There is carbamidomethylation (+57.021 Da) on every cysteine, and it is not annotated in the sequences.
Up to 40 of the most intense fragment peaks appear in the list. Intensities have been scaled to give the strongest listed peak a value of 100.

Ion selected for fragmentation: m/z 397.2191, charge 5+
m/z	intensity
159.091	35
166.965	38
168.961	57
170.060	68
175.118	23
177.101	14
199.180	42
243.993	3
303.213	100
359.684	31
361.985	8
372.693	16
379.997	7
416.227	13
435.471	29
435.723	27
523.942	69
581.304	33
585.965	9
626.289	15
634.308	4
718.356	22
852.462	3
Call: LLWARPDGEILHYDKR
Confidence: very high, 99%
Modifications: none
Elemental formula: C91H140N26O24
Theoretical neutral mass: 1981.0534 Da
Precursor error: +2.9 ppm
Cleavages seen: 8 of 15
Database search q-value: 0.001
Source protein: Omega-amidase YafV (PP_0859, Q88PJ1)
Residues: 101-116
Species: Pseudomonas putida
Observed mass: 1981.059 Da
Peak assignments: 303.213 y2; 523.942 y13(3+); 199.180 a2; 159.091 immonium W; 581.304 y4; 359.684 y5(2+); 175.118 y1; 718.356 y5; 416.227 y6(2+); 585.965 y14(3+); 852.462 b7

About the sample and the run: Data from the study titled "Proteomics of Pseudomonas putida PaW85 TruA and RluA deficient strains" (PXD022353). The sample was taken from Pseudomonas putida KT2440. The sample: strain: PaW85 (KT2440 isogenic); material: whole cells; genotype: rluA deletion; medium: M9 glucose + casamino acids; time: mid-log phase. Protein cleavage by trypsin. Tandem mass spectra were obtained on LTQ Orbitrap XL.